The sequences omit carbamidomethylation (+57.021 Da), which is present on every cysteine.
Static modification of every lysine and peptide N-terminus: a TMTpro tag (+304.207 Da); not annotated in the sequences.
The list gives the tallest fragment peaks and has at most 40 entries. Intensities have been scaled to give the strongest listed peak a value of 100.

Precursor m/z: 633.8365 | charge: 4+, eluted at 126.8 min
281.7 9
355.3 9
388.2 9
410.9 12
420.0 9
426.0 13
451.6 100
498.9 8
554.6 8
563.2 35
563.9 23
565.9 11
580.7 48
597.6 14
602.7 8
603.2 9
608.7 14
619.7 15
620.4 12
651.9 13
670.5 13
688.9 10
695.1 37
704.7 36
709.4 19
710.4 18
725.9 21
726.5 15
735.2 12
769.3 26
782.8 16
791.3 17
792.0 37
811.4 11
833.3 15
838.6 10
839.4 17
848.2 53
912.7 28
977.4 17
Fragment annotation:
- y1+, 451.6
- b12++, 848.2
- y2+, 580.7
- y9++, 704.7
- y10++, 769.3
- y3+, 709.4
- b14++, 977.4
- y11++, 833.3
- y7++, 597.6
- b9++, 670.5
- b10++, 735.2
- b4+, 811.4
- y4+, 838.6
- y4++, 420.0
- b7-H2O++, 554.6
Match: FEETGQELTELLEEEK [high, 99%]
Modifications: only the fixed ones | Formula: C99[13C]14H180N20[15N]4O40 | Precursor error: +1.2 ppm | Share of listed intensity explained: 48% | Cleavages seen: 10 of 15 | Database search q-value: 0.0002 | Protein: ADP-ribosylation factor-like protein 3 (Arl3, Q9WUL7) | Position in protein: 100-115 | Measured neutral mass: 2531.317 Da | Order taken from the database: F1-T4, L8-T9

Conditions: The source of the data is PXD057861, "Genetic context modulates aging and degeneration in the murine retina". The sample is from Mus musculus. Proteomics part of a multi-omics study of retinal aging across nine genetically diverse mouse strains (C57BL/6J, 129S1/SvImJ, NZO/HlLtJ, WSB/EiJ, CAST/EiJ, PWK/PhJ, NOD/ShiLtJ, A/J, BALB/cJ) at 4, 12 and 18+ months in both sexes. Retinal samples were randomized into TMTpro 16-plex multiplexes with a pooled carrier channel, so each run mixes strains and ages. Recorded for this sample: material: retina; mixed conditions: nine mouse strains at 4, 12 and 18 months, both sexes, plus pooled carrier channel. The enzyme used for digestion was trypsin. Instrument: Orbitrap Eclipse, CID. Fragment masses are of low resolution, good to about 0.5 m/z.